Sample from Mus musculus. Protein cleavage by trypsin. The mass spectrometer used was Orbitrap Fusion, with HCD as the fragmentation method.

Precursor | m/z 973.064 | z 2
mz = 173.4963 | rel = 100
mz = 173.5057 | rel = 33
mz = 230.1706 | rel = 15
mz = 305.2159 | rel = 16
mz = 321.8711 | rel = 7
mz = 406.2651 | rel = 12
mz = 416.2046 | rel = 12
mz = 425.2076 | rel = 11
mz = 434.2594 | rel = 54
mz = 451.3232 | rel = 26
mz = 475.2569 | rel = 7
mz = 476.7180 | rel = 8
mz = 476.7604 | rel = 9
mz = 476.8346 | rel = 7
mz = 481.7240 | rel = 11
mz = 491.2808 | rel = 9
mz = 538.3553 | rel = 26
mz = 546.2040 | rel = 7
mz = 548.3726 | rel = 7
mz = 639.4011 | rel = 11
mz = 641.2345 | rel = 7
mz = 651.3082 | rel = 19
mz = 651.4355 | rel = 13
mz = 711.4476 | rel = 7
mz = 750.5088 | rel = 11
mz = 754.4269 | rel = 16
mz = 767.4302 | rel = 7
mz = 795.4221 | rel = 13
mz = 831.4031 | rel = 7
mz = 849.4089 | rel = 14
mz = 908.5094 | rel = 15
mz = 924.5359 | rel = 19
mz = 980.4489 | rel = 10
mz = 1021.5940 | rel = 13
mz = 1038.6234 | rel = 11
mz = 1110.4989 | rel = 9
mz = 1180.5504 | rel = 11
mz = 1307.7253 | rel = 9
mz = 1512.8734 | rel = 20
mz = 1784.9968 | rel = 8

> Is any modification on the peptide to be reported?
Yes. To report: a TMTpro tag on the N-terminus and a TMTpro tag on K12.

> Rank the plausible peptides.
[TMTpro]-EPTYLLGIDTSK[TMTpro] - confident, 99%

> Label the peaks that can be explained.
434.2594 -> b1, 451.3232 -> y1, 538.3553 -> y2, 924.5359 -> y6, 754.4269 -> y4, 305.2159 -> cleaved tag, 908.5094 -> b5, 795.4221 -> b4, 1021.5940 -> b6, 406.2651 -> a1, 639.4011 -> y3, 475.2569 -> int PTYL, 767.4302 -> a4

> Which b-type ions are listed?
b1, b4, b5 and b6.

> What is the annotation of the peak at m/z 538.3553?
The signal at m/z 538.3553 corresponds to y2, namely the last 2 residues (SK), charge 1+.